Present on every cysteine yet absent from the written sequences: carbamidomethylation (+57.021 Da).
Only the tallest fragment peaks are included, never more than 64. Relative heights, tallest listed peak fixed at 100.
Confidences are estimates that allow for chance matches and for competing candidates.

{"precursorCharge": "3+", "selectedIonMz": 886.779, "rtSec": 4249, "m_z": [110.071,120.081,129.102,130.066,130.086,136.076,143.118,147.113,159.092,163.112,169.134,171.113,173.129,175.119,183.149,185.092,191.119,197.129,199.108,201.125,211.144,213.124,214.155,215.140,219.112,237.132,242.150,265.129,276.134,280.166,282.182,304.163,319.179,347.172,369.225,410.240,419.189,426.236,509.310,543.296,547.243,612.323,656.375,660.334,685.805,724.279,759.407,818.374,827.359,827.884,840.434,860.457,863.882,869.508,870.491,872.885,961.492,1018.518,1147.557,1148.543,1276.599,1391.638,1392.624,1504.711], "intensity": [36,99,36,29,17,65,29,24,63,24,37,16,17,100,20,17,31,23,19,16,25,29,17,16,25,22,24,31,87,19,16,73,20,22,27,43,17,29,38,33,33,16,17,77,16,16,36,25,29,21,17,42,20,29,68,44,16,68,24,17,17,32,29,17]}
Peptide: AFGAPVPTVQWLDEEGTTVLQDER
Match probability: 0.90
Mods: none; Molecular formula: C118H180N30O40; Calculated monoisotopic mass: 2657.2973 Da; Explained intensity: 55%; Protein match: Neural cell adhesion molecule L1 (L1CAM, G1TR57); Neutral mass: 2657.315 Da; Residues the ladder does not order: A1-F2, P5-V6, P7-W11
Fragment matches: 120.08 (imm F) | 159.09 (imm W) | 169.13 (int PV-CO) | 171.11 (int PT-CO) | 173.13 (int TV-CO) | 175.12 (y1+) | 191.12 (a2+) | 197.13 (int PV) | 199.11 (int PT) | 201.13 (int TV) | 214.16 (int LQ-CO) | 219.11 (b2+) | 242.15 (int LQ) | 276.13 (b3+) | 304.16 (y2+) | 319.18 (a4+) | 347.17 (b4+) | 419.19 (y3+) | 426.24 (int PTVQ) | 543.30 (b6+) | 547.24 (y4+) | 660.33 (y5+) | 759.41 (y6+) | 860.46 (y7+) | 961.49 (y8+) | 1018.52 (y9+) | 1147.56 (y10+) | 1276.60 (y11+) | 1391.64 (y12+) | 1504.71 (y13+)

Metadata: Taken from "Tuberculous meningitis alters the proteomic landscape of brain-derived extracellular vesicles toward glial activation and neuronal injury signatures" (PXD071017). The sample under study is from Oryctolagus cuniculus. Conditions of this sample: material: brain-derived extracellular vesicles. Digestion protease: trypsin. The mass spectrometer was Orbitrap Exploris 240.